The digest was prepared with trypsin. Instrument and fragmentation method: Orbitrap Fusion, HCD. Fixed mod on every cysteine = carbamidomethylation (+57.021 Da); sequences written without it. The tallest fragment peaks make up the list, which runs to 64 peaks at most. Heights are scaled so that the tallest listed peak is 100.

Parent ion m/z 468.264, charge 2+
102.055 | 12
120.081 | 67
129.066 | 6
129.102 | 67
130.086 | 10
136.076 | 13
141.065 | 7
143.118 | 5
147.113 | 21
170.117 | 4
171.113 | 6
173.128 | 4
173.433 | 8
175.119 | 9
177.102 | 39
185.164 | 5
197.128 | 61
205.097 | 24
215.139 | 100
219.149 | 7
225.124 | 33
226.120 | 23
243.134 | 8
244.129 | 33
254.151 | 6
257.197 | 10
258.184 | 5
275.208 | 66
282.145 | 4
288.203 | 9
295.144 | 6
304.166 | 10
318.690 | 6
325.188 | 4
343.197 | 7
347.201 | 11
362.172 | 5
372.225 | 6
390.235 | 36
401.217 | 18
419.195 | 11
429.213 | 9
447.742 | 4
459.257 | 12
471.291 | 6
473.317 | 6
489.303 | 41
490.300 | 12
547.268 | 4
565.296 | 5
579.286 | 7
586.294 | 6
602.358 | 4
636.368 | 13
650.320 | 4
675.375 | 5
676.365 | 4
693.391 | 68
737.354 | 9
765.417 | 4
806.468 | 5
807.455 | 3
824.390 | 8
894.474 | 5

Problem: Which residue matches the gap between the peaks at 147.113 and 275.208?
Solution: The gap equals 128.095 and corresponds to lysine (K), which has a residue mass of 128.095.

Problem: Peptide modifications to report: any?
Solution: No.

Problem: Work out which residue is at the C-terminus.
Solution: It is lysine (K).

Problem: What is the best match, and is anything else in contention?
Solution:
1) ELGFVDKK (very strong)

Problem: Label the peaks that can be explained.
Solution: 102.055 [a1]; 120.081 [imm. F]; 129.102 [y1-H2O]; 130.086 [y1-NH3]; 143.118 [int. LG-CO]; 147.113 [y1]; 171.113 [int. LG]; 177.102 [int. GF-CO]; 205.097 [int. GF]; 215.139 [a2]; 225.124 [b2-H2O]; 243.134 [b2]; 244.129 [int. DK]; 257.197 [y2-H2O]; 258.184 [y2-NH3]; 275.208 [y2]; 282.145 [b3-H2O]; 304.166 [int. GFV]; 318.690 [y5++]; 343.197 [int. VDK]; 347.201 [y6++]; 362.172 [int. FVD]; 372.225 [y3-H2O]; 390.235 [y3]; 419.195 [int. GFVD]; 429.213 [b4-H2O]; 459.257 [precursor-H2O++]; 471.291 [y4-H2O]; 489.303 [y4]; 636.368 [y5]; 676.365 [y6-NH3]; 693.391 [y6]

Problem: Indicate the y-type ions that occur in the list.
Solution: y1, y2, y3, y4, y5 and y6.

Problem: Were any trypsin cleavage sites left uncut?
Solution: After K7; 1 in total.

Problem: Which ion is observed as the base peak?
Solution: m/z 215.139 represents a2, namely the first 2 residues (EL), charge 1+, minus CO.

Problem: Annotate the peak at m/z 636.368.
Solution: The peak at m/z 636.368 is assigned to y5, which represents the last 5 residues (FVDKK), charge 1+.